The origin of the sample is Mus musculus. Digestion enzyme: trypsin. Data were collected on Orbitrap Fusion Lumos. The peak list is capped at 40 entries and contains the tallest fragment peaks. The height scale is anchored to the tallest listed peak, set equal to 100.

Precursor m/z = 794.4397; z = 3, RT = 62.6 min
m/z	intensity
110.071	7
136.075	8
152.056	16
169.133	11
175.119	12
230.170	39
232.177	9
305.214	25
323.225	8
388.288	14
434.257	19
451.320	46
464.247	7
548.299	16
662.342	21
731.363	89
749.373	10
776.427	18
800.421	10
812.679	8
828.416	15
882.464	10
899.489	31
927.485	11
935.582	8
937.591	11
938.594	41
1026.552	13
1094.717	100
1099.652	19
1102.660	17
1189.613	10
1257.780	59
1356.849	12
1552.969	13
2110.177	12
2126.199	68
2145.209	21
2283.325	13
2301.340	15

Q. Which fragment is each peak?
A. 136.075 -> Imm-Y, 305.214 -> cleaved tag, 434.257 -> b1, 451.320 -> y1, 548.299 -> b2, 662.342 -> b3, 731.363 -> b4-H3PO4, 828.416 -> b5-H3PO4, 927.485 -> b6-H3PO4, 1026.552 -> b7-H3PO4, 1094.717 -> y4, 1189.613 -> b8-H3PO4, 1257.780 -> y5, 1356.849 -> y6, 1552.969 -> y8

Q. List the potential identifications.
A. [TMTpro]-ENNS[Phospho]PVVYPNK[TMTpro]K[TMTpro], 0.99

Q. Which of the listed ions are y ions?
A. y1, y4, y5, y6 and y8.

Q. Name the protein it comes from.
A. Centromere protein C (Cenpc, P49452), residues 514 to 525.

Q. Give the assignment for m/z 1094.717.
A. The peak at m/z 1094.717 is the ion y4, which here means the last 4 residues (PNKK), charge 1+.

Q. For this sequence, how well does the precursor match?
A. Expected m/z 794.4397; deviation 0.0 ppm.